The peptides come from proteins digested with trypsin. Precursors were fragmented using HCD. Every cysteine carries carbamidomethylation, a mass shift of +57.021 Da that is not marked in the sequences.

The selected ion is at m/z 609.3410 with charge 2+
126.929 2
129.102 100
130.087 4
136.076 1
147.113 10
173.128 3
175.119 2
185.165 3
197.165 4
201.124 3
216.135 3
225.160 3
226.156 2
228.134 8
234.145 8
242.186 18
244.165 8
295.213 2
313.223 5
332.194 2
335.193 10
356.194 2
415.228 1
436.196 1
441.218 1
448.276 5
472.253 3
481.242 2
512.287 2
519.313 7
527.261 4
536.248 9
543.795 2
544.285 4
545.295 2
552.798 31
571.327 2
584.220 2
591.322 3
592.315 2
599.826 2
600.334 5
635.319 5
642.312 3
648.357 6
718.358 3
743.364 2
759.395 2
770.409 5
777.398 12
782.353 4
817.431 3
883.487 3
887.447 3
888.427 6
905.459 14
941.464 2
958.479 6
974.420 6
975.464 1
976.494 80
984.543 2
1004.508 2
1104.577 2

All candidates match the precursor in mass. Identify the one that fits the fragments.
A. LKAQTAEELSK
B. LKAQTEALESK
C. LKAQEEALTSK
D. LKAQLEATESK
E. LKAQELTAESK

Option C.

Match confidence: confident
Identified fragments:
| m/z | ion |
|---|---|
| 129.102 | y1-H2O |
| 976.494 | y9 |
| 552.798 | y10^2 |
| 242.186 | b2 |
| 905.459 | y8 |
| 777.398 | y7 |
| 335.193 | y3 |
| 147.113 | y1 |
| 234.145 | y2 |
| 519.313 | y5 |
| 958.479 | y9-H2O |
| 888.427 | y8-NH3 |
| 648.357 | y6 |
| 313.223 | b3 |
| 600.334 | p-H2O^2 |
| 770.409 | b7 |
| 448.276 | y4 |
| 130.087 | y1-NH3 |
| 544.285 | y10-NH3^2 |
| 883.487 | b8 |
| 225.160 | b2-NH3 |
| 887.447 | y8-H2O |
| 216.135 | y2-H2O |
| 984.543 | b9 |
| 759.395 | y7-H2O |
| 295.213 | b3-H2O |
| 543.795 | y10-H2O^2 |